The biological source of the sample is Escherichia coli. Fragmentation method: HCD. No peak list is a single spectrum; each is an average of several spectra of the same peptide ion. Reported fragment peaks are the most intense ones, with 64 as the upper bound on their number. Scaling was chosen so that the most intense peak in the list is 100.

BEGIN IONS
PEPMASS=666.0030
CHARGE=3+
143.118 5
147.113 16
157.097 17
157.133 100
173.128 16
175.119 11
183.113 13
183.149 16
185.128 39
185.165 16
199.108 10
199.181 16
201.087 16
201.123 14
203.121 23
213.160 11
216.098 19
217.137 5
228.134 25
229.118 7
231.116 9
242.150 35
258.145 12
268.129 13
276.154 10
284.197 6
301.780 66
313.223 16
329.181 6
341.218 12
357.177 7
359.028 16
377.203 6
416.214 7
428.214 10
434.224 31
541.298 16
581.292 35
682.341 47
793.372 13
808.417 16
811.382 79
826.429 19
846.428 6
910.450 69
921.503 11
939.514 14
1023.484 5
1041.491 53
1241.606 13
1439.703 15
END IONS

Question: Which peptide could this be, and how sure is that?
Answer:
  AIGVAEPTSIM(ox)VETFGTEK - high

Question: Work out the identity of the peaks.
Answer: 147.113 y1 | 157.097 int(GV) | 157.133 a2 | 173.128 int(SI-CO) | 183.113 int(SI-H2O) | 185.128 b2 | 199.108 int(PT) | 201.087 int(AE) | 201.123 int(SI) | 228.134 int(GVA) | 229.118 int(VE) | 242.150 b3 | 258.145 y2-H2O | 276.154 y2 | 313.223 a4 | 341.218 b4 | 357.177 int(GVAE) | 377.203 y3 | 416.214 y4-H2O | 434.224 y4 | 541.298 b6 | 581.292 y5 | 682.341 y6 | 793.372 y7-H2O | 808.417 b9-H2O | 811.382 y7 | 826.429 b9 | 910.450 y8 | 921.503 b10-H2O | 939.514 b10

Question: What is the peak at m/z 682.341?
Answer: Peak m/z 682.341 -> y6: the last 6 residues (TFGTEK), charge 1+.

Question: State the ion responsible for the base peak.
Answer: The peak at m/z 157.133 comes from a2, that is, the first 2 residues (AI), charge 1+, minus CO.